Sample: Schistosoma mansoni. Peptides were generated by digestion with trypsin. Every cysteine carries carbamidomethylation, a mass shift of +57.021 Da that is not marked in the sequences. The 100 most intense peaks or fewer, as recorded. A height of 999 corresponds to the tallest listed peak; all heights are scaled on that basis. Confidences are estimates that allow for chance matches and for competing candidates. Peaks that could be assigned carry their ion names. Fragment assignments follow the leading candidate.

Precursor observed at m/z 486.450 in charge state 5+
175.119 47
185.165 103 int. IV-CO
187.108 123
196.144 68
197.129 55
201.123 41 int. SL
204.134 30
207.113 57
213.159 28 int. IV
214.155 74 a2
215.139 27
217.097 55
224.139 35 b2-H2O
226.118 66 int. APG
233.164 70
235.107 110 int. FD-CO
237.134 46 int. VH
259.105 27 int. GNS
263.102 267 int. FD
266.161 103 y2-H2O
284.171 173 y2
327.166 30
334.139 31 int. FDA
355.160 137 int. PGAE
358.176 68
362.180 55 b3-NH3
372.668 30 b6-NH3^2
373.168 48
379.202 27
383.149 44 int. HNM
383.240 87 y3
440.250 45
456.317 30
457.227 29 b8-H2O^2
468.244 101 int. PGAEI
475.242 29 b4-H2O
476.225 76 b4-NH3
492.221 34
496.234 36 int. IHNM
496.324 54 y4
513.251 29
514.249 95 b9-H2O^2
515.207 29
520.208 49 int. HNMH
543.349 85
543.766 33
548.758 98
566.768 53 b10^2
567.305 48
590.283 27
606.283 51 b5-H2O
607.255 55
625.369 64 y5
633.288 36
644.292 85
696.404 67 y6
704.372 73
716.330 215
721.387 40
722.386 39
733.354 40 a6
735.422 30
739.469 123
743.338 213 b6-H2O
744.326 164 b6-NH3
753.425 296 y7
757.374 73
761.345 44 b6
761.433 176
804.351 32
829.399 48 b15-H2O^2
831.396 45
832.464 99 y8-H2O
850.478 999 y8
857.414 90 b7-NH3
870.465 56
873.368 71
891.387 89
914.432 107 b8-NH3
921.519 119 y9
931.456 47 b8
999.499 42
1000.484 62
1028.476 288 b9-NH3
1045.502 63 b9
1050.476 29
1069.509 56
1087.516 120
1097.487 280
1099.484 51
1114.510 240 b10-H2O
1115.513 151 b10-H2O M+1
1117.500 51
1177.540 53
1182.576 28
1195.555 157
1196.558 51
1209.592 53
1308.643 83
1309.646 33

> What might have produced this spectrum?
  QIHNMHIGNSLFDAPGAEIVHK: confident